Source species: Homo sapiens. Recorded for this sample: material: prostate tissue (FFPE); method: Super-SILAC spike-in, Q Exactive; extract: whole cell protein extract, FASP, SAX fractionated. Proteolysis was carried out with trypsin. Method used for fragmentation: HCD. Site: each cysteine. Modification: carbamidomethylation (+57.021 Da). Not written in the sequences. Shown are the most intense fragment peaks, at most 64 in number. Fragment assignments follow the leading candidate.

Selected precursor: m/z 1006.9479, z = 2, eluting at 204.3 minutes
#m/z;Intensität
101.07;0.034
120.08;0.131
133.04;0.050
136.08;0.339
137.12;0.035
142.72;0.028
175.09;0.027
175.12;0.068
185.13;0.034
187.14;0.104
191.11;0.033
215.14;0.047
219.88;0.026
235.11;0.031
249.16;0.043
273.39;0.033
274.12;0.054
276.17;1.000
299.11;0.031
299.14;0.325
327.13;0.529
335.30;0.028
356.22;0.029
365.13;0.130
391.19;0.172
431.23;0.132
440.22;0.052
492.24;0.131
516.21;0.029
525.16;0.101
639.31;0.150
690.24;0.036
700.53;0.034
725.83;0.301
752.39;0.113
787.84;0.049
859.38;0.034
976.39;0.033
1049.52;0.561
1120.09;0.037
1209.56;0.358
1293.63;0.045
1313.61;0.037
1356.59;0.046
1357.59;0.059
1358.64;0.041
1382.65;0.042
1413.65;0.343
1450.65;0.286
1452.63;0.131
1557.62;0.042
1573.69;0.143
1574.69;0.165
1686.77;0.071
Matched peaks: 175.12 -> y_1+; 276.17 -> y_2+; 391.19 -> y_3+; 492.24 -> y_4+; 639.31 -> y_5+; 752.39 -> y_6+; 1049.52 -> y_9+; 1209.56 -> y_10+; 1413.65 -> y_12+; 1573.69 -> y_13+; 1686.77 -> y_14+; 327.13 -> b_2+; 440.22 -> b_3+; 1356.59 -> b_11-H2O+; 299.14 -> a_2+; 274.12 -> internal-LC; 365.13 -> internal-CGF; 525.16 -> internal-CGFC; 120.08 -> imm. F; 133.04 -> imm. C(cam); 136.08 -> imm. Y; 1357.59 -> b_11-H2O+ isotope; 1574.69 -> y_13+ isotope
Proposed peptide: YYLCGFCPAELFTN[Deamidated]TR
Reliability: 0.99
Modified residues: deamidation on N14
Calculated monoisotopic mass: 2011.8808 Da
Source protein: Luc7-like protein 3 (LUC7L3, O95232)
Residues: 37-52
Measured neutral mass: 2011.881 Da
Residues whose order the peaks leave open: G5-F6, P8-E10